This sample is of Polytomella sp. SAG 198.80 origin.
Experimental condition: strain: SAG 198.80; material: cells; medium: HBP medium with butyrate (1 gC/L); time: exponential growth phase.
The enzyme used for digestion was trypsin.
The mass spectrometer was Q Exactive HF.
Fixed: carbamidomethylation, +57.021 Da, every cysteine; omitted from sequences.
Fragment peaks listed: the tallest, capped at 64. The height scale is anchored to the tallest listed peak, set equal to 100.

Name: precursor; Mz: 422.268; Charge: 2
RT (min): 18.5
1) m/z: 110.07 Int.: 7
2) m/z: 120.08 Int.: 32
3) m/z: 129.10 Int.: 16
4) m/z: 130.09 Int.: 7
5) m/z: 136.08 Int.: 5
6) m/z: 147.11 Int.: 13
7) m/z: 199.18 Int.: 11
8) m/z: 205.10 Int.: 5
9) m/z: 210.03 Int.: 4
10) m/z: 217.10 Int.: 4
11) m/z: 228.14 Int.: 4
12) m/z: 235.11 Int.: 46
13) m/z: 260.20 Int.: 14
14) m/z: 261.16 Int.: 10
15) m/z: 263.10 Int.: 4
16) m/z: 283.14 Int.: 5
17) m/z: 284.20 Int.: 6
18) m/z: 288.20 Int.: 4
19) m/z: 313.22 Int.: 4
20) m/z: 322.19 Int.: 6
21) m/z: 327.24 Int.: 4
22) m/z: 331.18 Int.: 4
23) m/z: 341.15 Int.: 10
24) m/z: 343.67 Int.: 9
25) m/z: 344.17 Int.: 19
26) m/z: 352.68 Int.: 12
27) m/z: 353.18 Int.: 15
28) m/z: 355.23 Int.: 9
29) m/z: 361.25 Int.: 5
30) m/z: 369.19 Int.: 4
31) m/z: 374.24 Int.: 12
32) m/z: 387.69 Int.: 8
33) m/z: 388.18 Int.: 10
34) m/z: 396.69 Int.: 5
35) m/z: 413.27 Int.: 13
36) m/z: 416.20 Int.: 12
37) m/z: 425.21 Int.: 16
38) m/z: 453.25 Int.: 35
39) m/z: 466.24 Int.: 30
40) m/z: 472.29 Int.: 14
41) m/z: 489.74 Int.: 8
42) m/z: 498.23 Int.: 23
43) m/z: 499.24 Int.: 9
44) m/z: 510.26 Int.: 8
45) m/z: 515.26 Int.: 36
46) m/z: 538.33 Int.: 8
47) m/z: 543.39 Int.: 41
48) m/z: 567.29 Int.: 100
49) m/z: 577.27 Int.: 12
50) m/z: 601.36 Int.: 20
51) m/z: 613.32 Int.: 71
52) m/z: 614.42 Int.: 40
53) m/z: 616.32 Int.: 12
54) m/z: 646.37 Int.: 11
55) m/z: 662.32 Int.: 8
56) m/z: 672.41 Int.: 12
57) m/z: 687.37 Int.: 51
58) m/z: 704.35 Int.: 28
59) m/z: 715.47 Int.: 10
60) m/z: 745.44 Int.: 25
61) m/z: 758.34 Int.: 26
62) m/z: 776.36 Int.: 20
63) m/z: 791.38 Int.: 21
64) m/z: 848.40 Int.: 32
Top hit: QTAGLLIK, probability 98%
Mods: none
Elemental formula: C38H70N10O11
Calculated mass: 842.5226 Da
Bond coverage: 5 of 7
Neutral mass: 842.521 Da
Order not shown by the fragments: G4-L6
Fragment matches:
129.10: y1-H2O
130.09: y1-NH3
147.11: y1
260.20: y2
283.14: b3-H2O
341.15: b4-NH3
413.27: prec-H2O^2
453.25: b5-H2O
543.39: y5
614.42: y6
715.47: y7